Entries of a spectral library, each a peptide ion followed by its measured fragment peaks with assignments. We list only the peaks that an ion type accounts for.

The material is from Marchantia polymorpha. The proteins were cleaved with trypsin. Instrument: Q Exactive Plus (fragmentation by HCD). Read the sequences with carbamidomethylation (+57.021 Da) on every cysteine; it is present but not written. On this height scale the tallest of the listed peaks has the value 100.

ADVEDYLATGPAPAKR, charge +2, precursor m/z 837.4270
136.076 15 imm Y
175.118 34 y1
200.140 6 int. AK
201.123 7 int. VE-CO
229.118 10 int. VE
258.145 6 a3
286.139 21 b3
344.145 19 int. DVE
408.140 10 int. EDY
415.182 6 b4
459.170 8 int. DVED
471.303 28 y4
491.299 6 y10++
530.208 30 b5
572.828 20 y11++
630.343 14 y12++
639.393 43 y6
693.276 25 b6
696.416 78 y7
744.398 20 y14++
797.460 77 y8
806.356 13 b7
828.422 29 prec-H2O++
868.497 100 y9
981.588 54 y10
1144.641 24 y11
1259.666 19 y12
1388.692 13 y13
Match confidence: 0.99

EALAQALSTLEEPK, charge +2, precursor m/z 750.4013
101.071 22 imm Q
129.102 13 y1-H2O
147.113 21 y1
157.133 40 int. AL-CO
173.092 24 a2
183.076 20 b2-H2O
185.128 47 int. AL
200.102 29 int. AQ
201.086 100 b2
244.165 58 y2
296.159 47 b3-H2O
313.186 16 int. LAQ
314.170 64 b3
355.196 18 y3-H2O
367.196 22 b4-H2O
384.224 17 int. ALAQ
385.204 20 b4
502.250 18 y4
549.294 14 y10-H2O++
566.292 21 b6-H2O
584.303 12 b6
615.331 15 y5
803.412 80 y7
916.495 73 y8
987.533 99 y9
1098.567 23 y10-NH3
1115.592 56 y10
1186.627 57 y11
Match confidence: 0.99